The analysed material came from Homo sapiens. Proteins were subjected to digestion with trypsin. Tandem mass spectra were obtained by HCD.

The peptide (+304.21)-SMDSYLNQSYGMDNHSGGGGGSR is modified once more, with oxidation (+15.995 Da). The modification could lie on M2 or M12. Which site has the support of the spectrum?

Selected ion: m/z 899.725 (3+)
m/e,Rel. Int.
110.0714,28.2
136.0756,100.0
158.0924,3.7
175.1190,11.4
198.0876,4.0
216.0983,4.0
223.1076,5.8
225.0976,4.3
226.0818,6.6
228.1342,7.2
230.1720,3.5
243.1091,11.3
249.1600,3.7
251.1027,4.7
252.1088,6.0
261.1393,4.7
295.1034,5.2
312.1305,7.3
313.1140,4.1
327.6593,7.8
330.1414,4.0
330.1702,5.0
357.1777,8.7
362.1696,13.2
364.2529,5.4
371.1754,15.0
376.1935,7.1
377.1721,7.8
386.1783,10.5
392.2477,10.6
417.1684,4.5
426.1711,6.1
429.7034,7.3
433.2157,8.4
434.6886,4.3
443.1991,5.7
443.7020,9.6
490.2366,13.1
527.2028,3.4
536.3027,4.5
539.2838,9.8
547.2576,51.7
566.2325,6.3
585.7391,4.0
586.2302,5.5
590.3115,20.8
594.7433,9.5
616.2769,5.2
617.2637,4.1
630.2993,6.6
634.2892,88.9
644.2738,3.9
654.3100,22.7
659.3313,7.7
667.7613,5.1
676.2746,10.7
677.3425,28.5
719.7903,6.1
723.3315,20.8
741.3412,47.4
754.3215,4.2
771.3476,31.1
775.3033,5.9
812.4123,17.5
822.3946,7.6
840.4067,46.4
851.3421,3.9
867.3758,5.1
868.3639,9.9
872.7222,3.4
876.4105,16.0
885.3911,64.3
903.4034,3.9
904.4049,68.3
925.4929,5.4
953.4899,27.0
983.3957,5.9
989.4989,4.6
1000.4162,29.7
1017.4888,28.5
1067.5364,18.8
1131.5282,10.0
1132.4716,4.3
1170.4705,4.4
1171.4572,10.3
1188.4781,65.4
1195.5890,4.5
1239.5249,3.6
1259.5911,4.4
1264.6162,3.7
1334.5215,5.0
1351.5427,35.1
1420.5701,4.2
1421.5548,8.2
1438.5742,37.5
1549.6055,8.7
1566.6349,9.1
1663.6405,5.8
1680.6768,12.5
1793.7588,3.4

site: M2 | peptide: (+304.21)-SM(+15.99)DSYLNQSYGMDNHSGGGGGSR. The site that agrees with b4 at 741.3412, b5 at 904.4049 and y13 at 1188.4781 is M2 and not M12.

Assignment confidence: 99%
Peak identities:
mz,ion
136.08,Y immonium
634.29,y8
904.40,b5
1188.48,y13
885.39,y10
547.26,y7
741.34,b4
840.41,b5-64
1438.57,y15
1351.54,y14
771.35,y9
1000.42,y11
677.34,b4-64
1017.49,b6
110.07,H immonium
953.49,b6-64
654.31,b3
723.33,b4-18
590.31,b3-64
1067.54,b7-64
876.41,a5
490.24,y6
1680.68,y17
175.12,y1
243.11,internal NQ
676.27,y14(2+)
392.25,b1
386.18,y9(2+)
1171.46,y13-17
1131.53,b7
868.36,y10-17
539.28,b2
594.74,y13(2+)
1566.63,y16
1549.61,y16-17
433.22,y5
1421.55,y15-17
377.17,y9-18(2+)
312.13,internal NQS-18
228.13,internal LN
376.19,y4
566.23,y12(2+)
719.79,y15(2+)
252.11,internal NH
983.40,y11-17
775.30,y16-17(2+)
1663.64,y17-17
223.11,internal SY-28
443.20,y10(2+)
586.23,y13-17(2+)
364.25,a1
616.28,y8-18
867.38,y10-18
667.76,y14-17(2+)
1334.52,y14-17
251.10,internal SY
989.50,a6
1195.59,b8-64
1170.47,y13-18
1259.59,b8
434.69,y10-17(2+)
225.10,internal HS
1420.57,y15-18
754.32,y9-17
617.26,y8-17
216.10,internal QS
585.74,y13-18(2+)
198.09,internal QS-18
330.14,internal NQS
158.09,y1-17
1793.76,y18